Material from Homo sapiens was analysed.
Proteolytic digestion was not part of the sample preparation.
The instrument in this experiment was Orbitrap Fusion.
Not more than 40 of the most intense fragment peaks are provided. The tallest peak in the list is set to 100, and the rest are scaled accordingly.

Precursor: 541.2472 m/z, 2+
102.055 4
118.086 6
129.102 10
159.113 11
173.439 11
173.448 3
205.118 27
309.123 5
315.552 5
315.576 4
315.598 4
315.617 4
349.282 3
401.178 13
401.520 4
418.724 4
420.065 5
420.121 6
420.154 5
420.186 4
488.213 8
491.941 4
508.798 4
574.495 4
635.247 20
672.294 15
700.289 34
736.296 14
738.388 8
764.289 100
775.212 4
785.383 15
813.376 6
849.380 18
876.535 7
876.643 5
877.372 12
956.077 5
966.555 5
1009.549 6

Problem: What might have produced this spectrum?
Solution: REDSM(ox)EISV - high

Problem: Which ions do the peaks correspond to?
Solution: y1 at 118.086; y2 at 205.118; b3 at 401.178; b4 at 488.213; b5 at 635.247; b6 at 764.289; b7 at 877.372; b5-18^2+ at 309.123; b6-64 at 700.289; b7-64 at 813.376; a6 at 736.296; a7 at 849.380; E immonium at 102.055

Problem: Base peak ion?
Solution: Identity of m/z 764.289: b6 - the first 6 residues (REDSME), charge 1+.